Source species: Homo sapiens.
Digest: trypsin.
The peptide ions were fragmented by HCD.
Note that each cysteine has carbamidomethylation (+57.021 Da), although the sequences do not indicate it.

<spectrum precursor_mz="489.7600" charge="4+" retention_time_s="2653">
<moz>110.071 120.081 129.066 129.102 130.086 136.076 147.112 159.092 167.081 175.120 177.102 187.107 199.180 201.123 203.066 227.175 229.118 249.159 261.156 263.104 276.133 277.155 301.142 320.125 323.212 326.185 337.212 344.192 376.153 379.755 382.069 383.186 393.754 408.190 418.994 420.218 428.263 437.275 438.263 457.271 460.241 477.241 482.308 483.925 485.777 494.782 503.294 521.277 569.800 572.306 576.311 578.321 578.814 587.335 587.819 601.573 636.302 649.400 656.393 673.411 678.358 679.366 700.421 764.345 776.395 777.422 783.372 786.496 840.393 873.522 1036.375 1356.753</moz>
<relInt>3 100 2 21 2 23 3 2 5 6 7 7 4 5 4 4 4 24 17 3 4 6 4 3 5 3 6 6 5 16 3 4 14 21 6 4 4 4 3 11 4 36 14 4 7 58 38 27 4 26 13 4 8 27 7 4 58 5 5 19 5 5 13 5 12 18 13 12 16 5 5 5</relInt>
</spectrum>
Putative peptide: KRFGALLSDQGFDLM(+15.99)NK (90%)
PTMs: oxidation on M15; Formula: C86H138N24O26S; Monoisotopic mass: 1954.9935 Da; Cleavages seen: 11 of 16; Measured neutral mass: 1955.011 Da
Fragment annotation: 147.112 (y1) | 261.156 (y2) | 408.190 (y3) | 521.277 (y4) | 636.302 (y5) | 783.372 (y6) | 840.393 (y7) | 673.411 (b6) | 337.212 (b6++) | 786.496 (b7) | 393.754 (b7++) | 873.522 (b8) | 437.275 (b8++) | 494.782 (b9++) | 129.102 (y1-H2O) | 130.086 (y1-NH3) | 344.192 (y3-CH4SO) | 572.306 (y5-CH4SO) | 383.186 (y6-H2O++) | 776.395 (y7-CH4SO) | 656.393 (b6-NH3) | 428.263 (b8-H2O++) | 485.777 (b9-H2O++) | 578.321 (b11-H2O++) | 578.814 (b11-NH3++) | 129.066 (internal GA) | 199.180 (internal LL-CO) | 201.123 (internal LS) | 203.066 (internal SD) | 227.175 (internal LL) | 229.118 (internal DL) | 263.104 (internal FD) | 276.133 (internal FGA) | 320.125 (internal GFD) | 376.153 (internal DLM(+15.99)) | 120.081 (F immonium)